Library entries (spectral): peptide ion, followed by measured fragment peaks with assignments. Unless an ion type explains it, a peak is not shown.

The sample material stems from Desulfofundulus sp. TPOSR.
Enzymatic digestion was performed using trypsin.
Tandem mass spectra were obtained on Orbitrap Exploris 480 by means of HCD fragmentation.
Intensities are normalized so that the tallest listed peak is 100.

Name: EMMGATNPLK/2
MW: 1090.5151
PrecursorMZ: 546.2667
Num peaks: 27
102.056 6 a1
104.053 55 imm M
129.066 3 GA internal
129.103 21 y1-H2O
130.086 7 y1-NH3
147.113 14 y1
183.151 4 PL-CO internal
189.070 4 MG internal
211.145 3 PL internal
216.099 3 TN internal
233.097 41 a2
243.081 8 b2-H2O
260.198 4 y2
261.092 17 b2
339.243 3 y3-H2O
357.251 34 y3
374.121 14 b3-H2O
407.715 3 y8-NH3(2+)
416.222 3 y8(2+)
431.143 12 b4-H2O
454.269 2 y4-NH3
471.299 8 y4
572.343 21 y5
643.381 18 y6
682.392 5 y7-H2O
700.403 100 y7
831.444 57 y8
P(correct): 0.99

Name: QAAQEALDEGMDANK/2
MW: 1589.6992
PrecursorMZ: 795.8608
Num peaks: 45
101.072 19 a1
129.103 23 y1-H2O
130.087 5 y1-NH3
147.114 14 y1
172.109 29 a2
182.094 12 b2-H2O
183.079 12 b2-NH3
200.104 68 b2
253.131 6 b3-H2O
254.114 20 b3-NH3
258.110 13 QE internal
261.157 20 y2
271.142 44 b3
329.148 16 AQE internal
332.195 14 y3
381.192 8 b4-H2O
382.174 27 b4-NH3
399.203 8 b4
400.186 11 AAQE internal
447.222 17 y4
510.234 10 b5-H2O
511.218 45 b5-NH3
528.246 7 b5
578.264 6 y5
581.274 6 b6-H2O
582.254 21 b6-NH3
599.284 5 b6
635.285 37 y6
651.787 8 y12-H2O(2+)
694.354 4 b7-H2O
746.321 5 y7-H2O
764.329 32 y7
786.852 100 precursor-H2O(2+)
809.382 9 b8-H2O
861.346 8 y8-H2O
879.357 74 y8
938.429 7 b9-H2O
992.441 63 y9
1063.480 76 y10
1174.508 10 y11-H2O
1192.520 55 y11
1241.522 7 b12-H2O
1303.557 15 y12-NH3
1320.571 15 y12
1391.623 37 y13
P(correct): 0.99